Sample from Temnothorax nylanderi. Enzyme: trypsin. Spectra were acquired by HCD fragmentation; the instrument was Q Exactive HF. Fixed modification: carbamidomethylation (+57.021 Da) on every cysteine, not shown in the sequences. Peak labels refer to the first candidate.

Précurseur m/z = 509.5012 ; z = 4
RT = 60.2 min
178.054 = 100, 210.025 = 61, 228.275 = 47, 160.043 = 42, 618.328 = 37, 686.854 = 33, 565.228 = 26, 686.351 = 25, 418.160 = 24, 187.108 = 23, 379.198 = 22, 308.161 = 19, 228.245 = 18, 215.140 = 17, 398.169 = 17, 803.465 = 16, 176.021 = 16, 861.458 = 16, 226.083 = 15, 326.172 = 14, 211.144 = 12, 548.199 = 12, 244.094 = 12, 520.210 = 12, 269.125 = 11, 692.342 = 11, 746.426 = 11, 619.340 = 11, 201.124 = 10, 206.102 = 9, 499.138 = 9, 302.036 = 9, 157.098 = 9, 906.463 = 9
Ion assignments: {"y5": 618.33, "y6": 746.43, "y7": 861.46, "y12++": 686.35, "b4": 418.16, "b5": 565.23, "b5-NH3": 548.20, "int. PGN": 269.13, "int. PGNE": 398.17, "y12++ isotope": 686.85}
Leading candidate: SSENFVPGNEIDKPCTIK, strong
Mods: only the fixed ones | Elemental formula: C87H139N23O31S | Precursor mass error: +1.4 ppm | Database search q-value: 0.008 | Observed mass: 2033.976 Da | Residues the ladder does not order: S1-N4, P7-I11, P14-K18